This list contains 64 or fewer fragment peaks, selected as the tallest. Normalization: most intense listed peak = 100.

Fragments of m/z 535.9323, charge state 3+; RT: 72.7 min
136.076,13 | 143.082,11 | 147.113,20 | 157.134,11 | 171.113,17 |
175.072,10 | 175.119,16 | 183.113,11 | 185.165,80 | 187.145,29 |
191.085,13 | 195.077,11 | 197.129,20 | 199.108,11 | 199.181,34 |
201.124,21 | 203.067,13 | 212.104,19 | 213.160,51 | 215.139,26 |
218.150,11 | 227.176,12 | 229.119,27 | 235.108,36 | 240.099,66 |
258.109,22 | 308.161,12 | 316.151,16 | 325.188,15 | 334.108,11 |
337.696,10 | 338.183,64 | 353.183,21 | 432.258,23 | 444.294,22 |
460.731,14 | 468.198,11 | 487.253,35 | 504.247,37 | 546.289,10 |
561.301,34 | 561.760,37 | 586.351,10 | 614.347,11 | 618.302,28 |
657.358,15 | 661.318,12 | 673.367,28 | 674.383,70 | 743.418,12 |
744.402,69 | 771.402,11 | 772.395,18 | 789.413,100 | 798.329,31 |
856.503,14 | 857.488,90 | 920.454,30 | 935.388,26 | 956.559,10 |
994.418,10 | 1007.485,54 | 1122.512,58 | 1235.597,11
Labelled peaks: y1 +K (147.113); y3 +RE (432.258); y4 +E (561.301); y5 +L (674.383); y5²⁺ (337.696); y6 +D (789.413); y7 +M (920.454); y7²⁺ (460.731); y8 +S (1007.485); y8²⁺ (504.247); y9 +D (1122.512); y9²⁺ (561.760); y10 +L (1235.597); y10²⁺ (618.302); b2 +EQ (258.109); y5-NH3 (657.358); y6-H2O (771.402); b2-H2O (240.099); b3-H2O (353.183); int(LDS) (316.151); int(DSM) (334.108)
Proposed peptides: {"EQILDSMDLEREK": "almost certain, 99%"}
PTMs: none; Theoretical neutral mass: 1604.7716 Da; Error: +2.2 ppm; Backbone bonds with an ion: 10 of 12; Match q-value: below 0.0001; Source protein: Elongation factor 4 (lepA, Q8RFD1); Location: 44-56; Measured neutral mass: 1604.775 Da

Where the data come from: Biological source: Fusobacterium nucleatum subsp. nucleatum ATCC 23726. Sample details: strain: ATCC 23726; material: cells; genome: NZ_CP028109.1. Digested with trypsin. Precursors were fragmented using HCD; instrument: Orbitrap Fusion.